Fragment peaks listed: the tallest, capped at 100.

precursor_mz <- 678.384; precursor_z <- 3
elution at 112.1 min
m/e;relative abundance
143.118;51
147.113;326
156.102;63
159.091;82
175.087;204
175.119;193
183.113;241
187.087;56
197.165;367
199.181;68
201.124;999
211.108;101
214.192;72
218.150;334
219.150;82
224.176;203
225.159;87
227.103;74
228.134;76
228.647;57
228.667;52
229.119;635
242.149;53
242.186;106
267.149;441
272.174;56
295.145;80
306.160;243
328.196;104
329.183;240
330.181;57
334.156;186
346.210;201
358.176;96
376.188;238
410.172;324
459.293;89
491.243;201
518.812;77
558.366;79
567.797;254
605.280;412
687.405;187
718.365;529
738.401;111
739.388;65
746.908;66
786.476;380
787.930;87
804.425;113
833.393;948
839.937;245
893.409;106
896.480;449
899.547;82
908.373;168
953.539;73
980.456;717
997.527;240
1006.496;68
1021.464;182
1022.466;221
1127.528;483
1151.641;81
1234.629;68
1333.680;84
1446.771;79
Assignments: 147.11: y1 +K | 218.15: y2 +A | 346.21: y3 +Q | 459.29: y4 +I | 558.37: y5 +V | 687.41: y6 +E | 786.48: y7 +V | 899.55: y8 +I | 518.81: y9++ +H | 1151.64: y10 +D | 746.91: y13++ +NNL | 804.43: y14++ +D | 839.94: y15++ +A | 896.48: y16++ +I | 242.19: b2 +KI | 328.20: b6++ | 997.53: b9 +NLD | 567.80: b10++ +H | 738.40: b13++ +IVE | 787.93: b14++ +V | 201.12: y2-NH3 | 329.18: y3-NH3 | 224.18: b2-H2O | 225.16: b2-NH3 | 214.19: a2
Proposed sequence: KIIADNNLDHIVEVIQAK (0.99)
PTMs: none
Elemental formula: C90H153N25O28
Theoretical neutral mass: 2032.1317 Da
Share of listed intensity explained: 38%
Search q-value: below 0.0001
From protein: Protein arginine N-methyltransferase 1 (prmt-1, Q9U2X0)
Precursor neutral mass: 2032.130 Da
Likely co-fragmented peptide: EVFFDLNGQMR, charge 2, m/z 678.32; its peaks: 175.12: y1 | 229.12: b2 | 306.16: y2 | 376.19: b3 | 491.24: y4 | 605.28: y5 | 718.37: y6 | 833.39: y7 | 980.46: y8 | 1127.53: y9

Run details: Sample source (organism): Caenorhabditis elegans. The sample: material: whole animals, neuronal proteins labelled by TurboID; genotype: pan-neuronal pkc-1(A160E) gain of function; pan-neuronal TurboID; time: young adult; extract: streptavidin-enriched proteins, total peptides. Digestion enzyme: trypsin. Precursors were fragmented using HCD; instrument: Q Exactive HF.